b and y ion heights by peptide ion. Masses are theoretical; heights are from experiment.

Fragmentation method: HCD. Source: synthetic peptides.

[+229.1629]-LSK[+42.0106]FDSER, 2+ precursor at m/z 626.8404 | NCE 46
175.12  999 "y1"
304.16  60 "y2"
327.15  10 "y5++"
343.25  260 "b1"
391.19  519 "y3"
430.29  180 "b2"
506.22  20 "y4"
600.39  110 "b3"
653.29  20 "y5"
747.46  10 "b4"
862.49  10 "b5"

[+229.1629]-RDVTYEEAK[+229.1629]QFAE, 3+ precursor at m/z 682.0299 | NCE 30
148.06  522 "y1"
219.10  454 "y2"
251.15  795 "b2++"
300.69  68 "b3++"
351.21  182 "b4++"
366.17  182 "y3"
386.27  68 "b1"
432.74  363 "b5++"
494.22  114 "y4"
497.26  908 "b6++"
501.30  114 "b2"
561.79  999 "b7++"
597.30  363 "b8++"
701.41  68 "b4"
775.93  976 "b9++"
839.96  818 "b10++"
851.48  250 "y5"
913.50  272 "b11++"
922.52  409 "y6"
949.01  159 "b12++"
1051.56  204 "y7"
1122.56  114 "b7"

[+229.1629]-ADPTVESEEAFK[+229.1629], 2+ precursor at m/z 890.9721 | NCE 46
301.21  300 "b1"
376.28  170 "y1"
416.23  999 "b2"
513.29  50 "b3"
523.34  100 "y2"
594.38  70 "y3"
614.33  130 "b4"
713.40  50 "b5"
723.42  30 "y4"
842.45  50 "b6"
929.48  10 "b7"
939.50  20 "y6"

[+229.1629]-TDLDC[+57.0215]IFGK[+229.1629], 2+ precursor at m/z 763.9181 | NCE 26
331.22  160 "b1"
376.28  140 "y1"
433.30  330 "y2"
446.24  689 "b2"
559.33  190 "b3"
580.37  440 "y3"
674.36  999 "b4"
693.45  140 "y4"
834.39  200 "b5"
853.48  839 "y5"
947.47  260 "b6"
968.51  200 "y6"
1081.59  470 "y7"
1094.54  190 "b7"
1151.56  80 "b8"
1196.62  150 "y8"